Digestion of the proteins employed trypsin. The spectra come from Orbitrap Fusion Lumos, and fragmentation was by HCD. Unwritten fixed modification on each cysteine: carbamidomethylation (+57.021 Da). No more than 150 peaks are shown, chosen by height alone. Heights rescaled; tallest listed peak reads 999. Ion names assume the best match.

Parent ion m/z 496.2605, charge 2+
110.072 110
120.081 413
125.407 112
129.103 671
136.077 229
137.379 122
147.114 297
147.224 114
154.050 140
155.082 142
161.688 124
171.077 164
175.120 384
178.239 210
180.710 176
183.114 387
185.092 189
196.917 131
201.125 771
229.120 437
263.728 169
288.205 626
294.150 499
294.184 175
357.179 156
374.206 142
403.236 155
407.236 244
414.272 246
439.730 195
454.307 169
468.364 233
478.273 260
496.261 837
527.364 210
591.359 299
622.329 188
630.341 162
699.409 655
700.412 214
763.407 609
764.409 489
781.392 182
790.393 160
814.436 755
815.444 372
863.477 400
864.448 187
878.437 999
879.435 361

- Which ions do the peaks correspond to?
  878.437 -> y8+ | 496.261 -> p++ | 201.125 -> a2+ | 814.436 -> y8-CH4SO+ | 129.103 -> y1-H2O+ | 699.409 -> y7-CH4SO+ | 763.407 -> y7+ | 294.150 -> y2+ | 764.409 -> y7+ M+1 | 229.120 -> b2+ | 815.444 -> y8-CH4SO+ M+1 | 879.435 -> y8+ M+1 | 591.359 -> y5+ | 147.114 -> y1+ | 478.273 -> y4+ | 414.272 -> y4-CH4SO+ | 407.236 -> y3+ | 700.412 -> y7-CH4SO+ M+1 | 357.179 -> internal-GDLA

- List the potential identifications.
  - IDGDLALM(ox)K - 99%